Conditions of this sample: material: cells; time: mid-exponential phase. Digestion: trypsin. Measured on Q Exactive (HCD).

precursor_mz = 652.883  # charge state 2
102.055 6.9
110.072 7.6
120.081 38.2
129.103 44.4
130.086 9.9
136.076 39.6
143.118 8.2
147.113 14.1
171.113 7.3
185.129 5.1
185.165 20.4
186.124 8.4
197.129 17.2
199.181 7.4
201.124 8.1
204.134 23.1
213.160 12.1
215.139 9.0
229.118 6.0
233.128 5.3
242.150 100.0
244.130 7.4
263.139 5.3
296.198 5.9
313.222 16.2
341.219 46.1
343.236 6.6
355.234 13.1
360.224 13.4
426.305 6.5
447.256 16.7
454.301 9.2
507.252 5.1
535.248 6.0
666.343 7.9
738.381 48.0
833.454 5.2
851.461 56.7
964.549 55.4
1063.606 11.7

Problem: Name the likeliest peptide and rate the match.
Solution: GALVILSGFSGVGK (0.99)

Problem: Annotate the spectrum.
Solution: 120.081 is F immonium, 129.103 is y1-H2O, 130.086 is y1-NH3, 147.113 is y1, 185.129 is int AL, 185.165 is int LV-CO, 186.124 is y2-H2O, 201.124 is int LS, 204.134 is y2, 213.160 is int LV, 242.150 is b3, 244.130 is int SGV, 313.222 is a4, 341.219 is b4, 360.224 is y4, 426.305 is a5, 447.256 is y5, 454.301 is b5, 738.381 is y8, 833.454 is y9-H2O, 851.461 is y9, 964.549 is y10, 1063.606 is y11

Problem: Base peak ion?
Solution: It is b3 at m/z 242.150: the first 3 residues (GAL), charge 1+.

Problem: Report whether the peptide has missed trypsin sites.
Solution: None were missed.

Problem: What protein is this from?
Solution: Guanylate kinase (gmk, B0ME84, Anaerostipes caccae), residues 4 to 17.